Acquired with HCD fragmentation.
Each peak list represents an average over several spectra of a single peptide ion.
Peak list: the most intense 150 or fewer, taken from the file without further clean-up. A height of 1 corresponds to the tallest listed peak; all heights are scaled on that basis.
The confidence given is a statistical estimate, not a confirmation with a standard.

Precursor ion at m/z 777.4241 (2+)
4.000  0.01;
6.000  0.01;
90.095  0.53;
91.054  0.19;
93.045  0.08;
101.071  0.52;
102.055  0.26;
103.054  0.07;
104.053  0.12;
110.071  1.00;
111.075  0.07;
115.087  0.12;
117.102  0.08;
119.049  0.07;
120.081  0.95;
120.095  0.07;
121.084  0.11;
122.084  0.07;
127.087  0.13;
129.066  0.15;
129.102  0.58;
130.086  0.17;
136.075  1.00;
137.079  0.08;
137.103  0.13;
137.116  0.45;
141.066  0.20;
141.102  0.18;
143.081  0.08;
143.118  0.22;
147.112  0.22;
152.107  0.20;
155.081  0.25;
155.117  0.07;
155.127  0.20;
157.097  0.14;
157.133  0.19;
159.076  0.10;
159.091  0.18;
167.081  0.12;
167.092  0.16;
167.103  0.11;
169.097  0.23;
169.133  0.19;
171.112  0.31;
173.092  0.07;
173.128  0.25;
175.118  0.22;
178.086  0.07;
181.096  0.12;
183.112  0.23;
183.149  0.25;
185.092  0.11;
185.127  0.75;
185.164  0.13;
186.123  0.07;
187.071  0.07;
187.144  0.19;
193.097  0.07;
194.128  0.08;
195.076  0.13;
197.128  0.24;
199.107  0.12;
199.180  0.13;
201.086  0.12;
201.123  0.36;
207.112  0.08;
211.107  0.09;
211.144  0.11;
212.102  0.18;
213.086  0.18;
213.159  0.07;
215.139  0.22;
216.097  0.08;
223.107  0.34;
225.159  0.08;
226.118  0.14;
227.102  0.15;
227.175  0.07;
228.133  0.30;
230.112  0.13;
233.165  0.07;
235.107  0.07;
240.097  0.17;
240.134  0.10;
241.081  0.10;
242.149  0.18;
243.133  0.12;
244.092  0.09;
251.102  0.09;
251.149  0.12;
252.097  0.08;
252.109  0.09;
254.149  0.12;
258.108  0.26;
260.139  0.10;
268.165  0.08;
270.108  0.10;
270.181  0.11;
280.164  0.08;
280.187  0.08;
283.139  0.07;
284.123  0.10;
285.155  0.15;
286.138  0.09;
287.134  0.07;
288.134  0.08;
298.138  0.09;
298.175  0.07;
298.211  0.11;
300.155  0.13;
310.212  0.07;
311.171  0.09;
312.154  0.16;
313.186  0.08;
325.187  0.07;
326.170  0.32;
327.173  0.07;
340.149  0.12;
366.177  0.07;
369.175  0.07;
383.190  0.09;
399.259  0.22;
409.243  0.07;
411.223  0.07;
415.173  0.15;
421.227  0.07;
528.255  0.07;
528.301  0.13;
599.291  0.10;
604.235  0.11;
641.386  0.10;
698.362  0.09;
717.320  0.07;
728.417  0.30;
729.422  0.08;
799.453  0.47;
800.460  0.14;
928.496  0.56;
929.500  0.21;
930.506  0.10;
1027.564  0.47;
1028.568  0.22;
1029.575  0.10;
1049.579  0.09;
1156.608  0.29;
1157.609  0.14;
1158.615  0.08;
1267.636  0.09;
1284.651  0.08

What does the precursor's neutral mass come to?
The value is 1552.834 Da, the product of (m/z − 1.00728) and 2.

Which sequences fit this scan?
LGVQEVEASIETLR(+10.01)
Reliability: very high

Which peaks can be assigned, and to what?
y1 = 185.127, y2 = 298.211, y3 = 399.259, y4 = 528.301, y5 = 641.386, y6 = 728.417, y7 = 799.453, y8 = 928.496, y9 = 1027.564, y10 = 1156.608, b2 = 171.112, b3 = 270.181, y11-NH3 = 1267.636, a2 = 143.118, Q immonium = 101.071, E immonium = 102.055, y6 iso1 = 729.422, y7 iso1 = 800.460, y8 iso1 = 929.500, y8 iso2 = 930.506, y9 iso1 = 1028.568, y9 iso2 = 1029.575, y10 iso1 = 1157.609, y10 iso2 = 1158.615

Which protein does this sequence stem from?
Methionine synthase (metH, P13009), residues 929 to 942.

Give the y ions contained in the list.
y1, y2, y3, y4, y5, y6, y7, y8, y9 and y10.